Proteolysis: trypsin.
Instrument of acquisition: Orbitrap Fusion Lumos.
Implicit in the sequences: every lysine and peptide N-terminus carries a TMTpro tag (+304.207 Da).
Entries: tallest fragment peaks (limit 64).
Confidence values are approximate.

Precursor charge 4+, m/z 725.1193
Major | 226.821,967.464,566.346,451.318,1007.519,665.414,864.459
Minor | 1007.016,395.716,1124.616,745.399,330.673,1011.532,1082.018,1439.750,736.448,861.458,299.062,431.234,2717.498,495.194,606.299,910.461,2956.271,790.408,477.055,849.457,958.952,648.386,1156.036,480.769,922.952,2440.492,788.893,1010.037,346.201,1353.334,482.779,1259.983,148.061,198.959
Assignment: ITESEFLWQ(+0.98)HNQDPMAVDK [75%]; alternatively ITESEFLWQHN(+0.98)QDPMAVDK [15%]; alternatively ITESEFLWQHNQ(+0.98)DPMAVDK [5%]
Neutral mass: 2896.448 Da
What each peak is for the first candidate: y1 at 451.318, y6++ at 482.779, internal HNQD at 495.194, y2 at 566.346, b3 at 648.386, y3 at 665.414, y4 at 736.448, b10++ at 788.893, b5 at 864.459, b13-NH3++ at 958.952, b13++ at 967.464, b6 at 1011.532, y15++ at 1082.018, b7 at 1124.616, b9 at 1439.750